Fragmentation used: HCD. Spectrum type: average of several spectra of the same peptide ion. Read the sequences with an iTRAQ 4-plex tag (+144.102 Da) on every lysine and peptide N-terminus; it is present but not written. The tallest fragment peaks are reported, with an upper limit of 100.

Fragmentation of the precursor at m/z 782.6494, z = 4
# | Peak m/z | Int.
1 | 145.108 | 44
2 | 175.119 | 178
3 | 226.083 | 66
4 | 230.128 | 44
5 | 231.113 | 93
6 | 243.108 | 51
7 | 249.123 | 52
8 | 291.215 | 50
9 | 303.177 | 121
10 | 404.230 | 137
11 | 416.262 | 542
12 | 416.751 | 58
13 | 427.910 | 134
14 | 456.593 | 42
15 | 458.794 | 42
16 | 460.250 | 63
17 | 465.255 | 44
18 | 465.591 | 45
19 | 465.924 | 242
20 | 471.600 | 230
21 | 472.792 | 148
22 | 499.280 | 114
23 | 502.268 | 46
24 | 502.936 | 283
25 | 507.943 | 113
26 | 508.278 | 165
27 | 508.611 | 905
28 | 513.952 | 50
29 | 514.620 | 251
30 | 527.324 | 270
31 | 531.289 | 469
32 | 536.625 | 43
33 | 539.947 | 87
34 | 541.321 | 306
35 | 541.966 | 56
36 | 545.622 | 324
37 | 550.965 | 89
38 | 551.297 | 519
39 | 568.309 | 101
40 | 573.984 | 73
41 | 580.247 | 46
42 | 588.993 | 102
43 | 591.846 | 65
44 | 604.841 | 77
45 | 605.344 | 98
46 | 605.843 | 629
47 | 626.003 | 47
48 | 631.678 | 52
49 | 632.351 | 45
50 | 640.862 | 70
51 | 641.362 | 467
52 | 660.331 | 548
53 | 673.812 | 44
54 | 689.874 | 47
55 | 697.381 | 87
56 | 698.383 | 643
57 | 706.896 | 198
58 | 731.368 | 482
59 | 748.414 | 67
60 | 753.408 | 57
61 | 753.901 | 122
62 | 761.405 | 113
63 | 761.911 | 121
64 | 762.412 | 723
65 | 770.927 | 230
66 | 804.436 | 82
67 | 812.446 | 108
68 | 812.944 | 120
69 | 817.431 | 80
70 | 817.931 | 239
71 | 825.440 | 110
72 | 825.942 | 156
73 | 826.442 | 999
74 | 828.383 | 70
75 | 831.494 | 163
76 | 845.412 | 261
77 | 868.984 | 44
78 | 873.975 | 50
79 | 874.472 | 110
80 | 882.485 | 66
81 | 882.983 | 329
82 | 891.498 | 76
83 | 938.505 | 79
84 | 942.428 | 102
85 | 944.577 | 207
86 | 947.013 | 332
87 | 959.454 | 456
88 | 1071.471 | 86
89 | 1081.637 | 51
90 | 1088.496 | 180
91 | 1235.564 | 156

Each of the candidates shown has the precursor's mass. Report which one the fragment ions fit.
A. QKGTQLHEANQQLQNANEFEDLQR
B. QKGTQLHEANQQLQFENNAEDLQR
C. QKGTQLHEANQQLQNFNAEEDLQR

B - QKGTQLHEANQQLQFENNAEDLQR.

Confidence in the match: 0.99
Assignments:
mz,ion
175.119,y1
303.177,y2
416.262,y3
531.289,y4
660.331,y5
731.368,y6
845.412,y7
959.454,y8
1088.496,y9
1235.564,y10
831.494,b5
944.577,b6
472.792,b6(2+)
1081.637,b7
541.321,b7(2+)
605.843,b8(2+)
404.230,b8(3+)
641.362,b9(2+)
427.910,b9(3+)
698.383,b10(2+)
465.924,b10(3+)
762.412,b11(2+)
508.611,b11(3+)
826.442,b12(2+)
551.297,b12(3+)
882.983,b13(2+)
588.993,b13(3+)
947.013,b14(2+)
631.678,b14(3+)
828.383,y7-17
942.428,y8-17
1071.471,y9-17
632.351,b9-18(2+)
689.874,b10-17(2+)
753.408,b11-18(2+)
753.901,b11-17(2+)
817.431,b12-18(2+)
817.931,b12-17(2+)
873.975,b13-18(2+)
874.472,b13-17(2+)
938.505,b14-17(2+)
243.108,internal NQ
145.108,cleaved tag